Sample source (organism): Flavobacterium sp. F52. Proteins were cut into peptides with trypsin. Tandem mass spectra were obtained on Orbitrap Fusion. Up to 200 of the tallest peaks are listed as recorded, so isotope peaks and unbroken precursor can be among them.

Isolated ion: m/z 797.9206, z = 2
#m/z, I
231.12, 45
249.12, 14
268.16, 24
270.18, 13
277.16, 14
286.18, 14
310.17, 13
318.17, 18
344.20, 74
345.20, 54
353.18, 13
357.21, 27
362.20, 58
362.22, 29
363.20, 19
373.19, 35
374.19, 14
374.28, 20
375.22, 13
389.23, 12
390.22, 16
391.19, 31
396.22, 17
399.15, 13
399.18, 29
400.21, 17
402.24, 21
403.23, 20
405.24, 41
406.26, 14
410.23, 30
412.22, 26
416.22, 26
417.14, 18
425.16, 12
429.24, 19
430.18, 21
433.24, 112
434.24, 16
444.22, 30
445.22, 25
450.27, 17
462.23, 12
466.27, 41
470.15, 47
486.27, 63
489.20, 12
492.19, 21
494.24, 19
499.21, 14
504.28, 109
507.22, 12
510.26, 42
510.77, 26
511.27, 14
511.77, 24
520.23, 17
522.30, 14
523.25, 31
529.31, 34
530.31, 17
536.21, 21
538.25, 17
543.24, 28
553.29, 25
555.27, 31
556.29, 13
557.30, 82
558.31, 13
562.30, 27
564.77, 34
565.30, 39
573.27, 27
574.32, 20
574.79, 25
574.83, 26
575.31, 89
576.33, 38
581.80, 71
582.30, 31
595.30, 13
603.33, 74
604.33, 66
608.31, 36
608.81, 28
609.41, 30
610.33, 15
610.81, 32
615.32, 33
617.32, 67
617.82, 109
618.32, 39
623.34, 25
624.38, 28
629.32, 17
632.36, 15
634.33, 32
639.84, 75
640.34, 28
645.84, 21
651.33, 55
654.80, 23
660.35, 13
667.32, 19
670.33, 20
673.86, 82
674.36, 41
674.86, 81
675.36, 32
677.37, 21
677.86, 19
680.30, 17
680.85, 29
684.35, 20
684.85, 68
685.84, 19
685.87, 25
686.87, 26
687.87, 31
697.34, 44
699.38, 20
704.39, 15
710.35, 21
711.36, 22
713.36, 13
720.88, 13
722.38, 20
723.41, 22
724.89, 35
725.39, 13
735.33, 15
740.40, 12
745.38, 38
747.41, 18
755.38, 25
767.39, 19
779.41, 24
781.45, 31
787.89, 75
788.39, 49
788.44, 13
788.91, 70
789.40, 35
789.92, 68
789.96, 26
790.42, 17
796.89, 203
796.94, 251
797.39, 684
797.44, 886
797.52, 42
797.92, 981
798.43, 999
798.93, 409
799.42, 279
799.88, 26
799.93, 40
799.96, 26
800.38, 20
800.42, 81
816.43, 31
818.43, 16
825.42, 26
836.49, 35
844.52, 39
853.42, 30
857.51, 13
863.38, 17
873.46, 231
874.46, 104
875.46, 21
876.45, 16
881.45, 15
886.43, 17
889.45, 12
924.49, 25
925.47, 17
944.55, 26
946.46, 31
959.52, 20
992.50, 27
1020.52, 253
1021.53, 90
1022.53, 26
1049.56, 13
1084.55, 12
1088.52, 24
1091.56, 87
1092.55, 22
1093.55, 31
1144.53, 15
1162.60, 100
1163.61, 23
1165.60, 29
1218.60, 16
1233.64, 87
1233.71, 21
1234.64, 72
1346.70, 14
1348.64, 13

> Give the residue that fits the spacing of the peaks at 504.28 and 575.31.
The spacing comes out at 71.03. That corresponds to alanine (A), residue mass 71.04.

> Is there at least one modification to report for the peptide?
Modifications to report: none.

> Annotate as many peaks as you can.
231.12 b2-H2O, 249.12 b2, 268.16 internal TIA-H2O, 286.18 internal TIA, 310.17 y2, 344.20 b3-H2O, 357.21 internal TIAA, 362.20 b3, 400.21 y7-NH3 2+, 433.24 b4, 466.27 y4, 486.27 b5-H2O, 504.28 b5, 510.77 y9 2+, 511.27 y9 2+ M+1, 556.29 b11-H2O 2+, 557.30 b6-H2O, 558.31 b6-H2O M+1, 565.30 b11 2+, 575.31 b6, 581.80 y11 2+, 582.30 y11 2+ M+1, 603.33 y5, 617.32 y12 2+, 634.33 b13-H2O 2+, 673.86 y13 2+, 674.36 y13 2+ M+1, 722.38 b7, 779.41 b8, 788.91 prec-H2O 2+, 797.92 prec 2+, 816.43 y7, 873.46 y8, 874.46 y8 M+1, 875.46 y8 M+2, 1020.52 y9, 1021.53 y9 M+1, 1022.53 y9 M+2, 1091.56 y10, 1162.60 y11, 1163.61 y11 M+1, 1233.64 y12, 1234.64 y12 M+1, 1346.70 y13

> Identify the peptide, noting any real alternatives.
FTIAAAFGNVHGVYK
Probability correct: 0.99

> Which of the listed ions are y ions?
y2, y4, y5, y7, y8, y9, y10, y11, y12 and y13.

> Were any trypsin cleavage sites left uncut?
No.

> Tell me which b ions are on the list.
b2, b3, b4, b5, b6, b7, b8 and b11.